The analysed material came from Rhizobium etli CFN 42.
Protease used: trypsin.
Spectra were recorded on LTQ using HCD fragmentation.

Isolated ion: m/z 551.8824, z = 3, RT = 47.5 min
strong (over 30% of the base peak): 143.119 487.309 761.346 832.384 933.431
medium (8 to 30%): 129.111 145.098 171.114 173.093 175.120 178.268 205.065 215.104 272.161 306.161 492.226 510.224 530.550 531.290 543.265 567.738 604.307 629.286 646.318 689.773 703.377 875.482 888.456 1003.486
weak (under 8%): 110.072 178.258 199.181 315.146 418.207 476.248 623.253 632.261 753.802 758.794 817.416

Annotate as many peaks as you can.
175.120: y1+, 306.161: y2+, 492.226: y4+, 629.286: y5+, 315.146: y5++, 510.224: y9++, 567.738: y10++, 632.261: y11++, 689.773: y12++, 753.802: y14++, 205.065: b2+, 623.253: y11-H2O++, 530.550: p-CH4SO+++, 110.072: immonium H

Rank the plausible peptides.
M(ox)GADEDGGFEHGEMR - 99%
Probable co-eluting peptide: AVTADDLQDR, 2+, precursor 552.27. Ions: 171.114: b2+, 272.161: b3+, 418.207: y3+, 531.290: y4+, 646.318: y5+, 761.346: y6+, 832.384: y7+, 933.431: y8+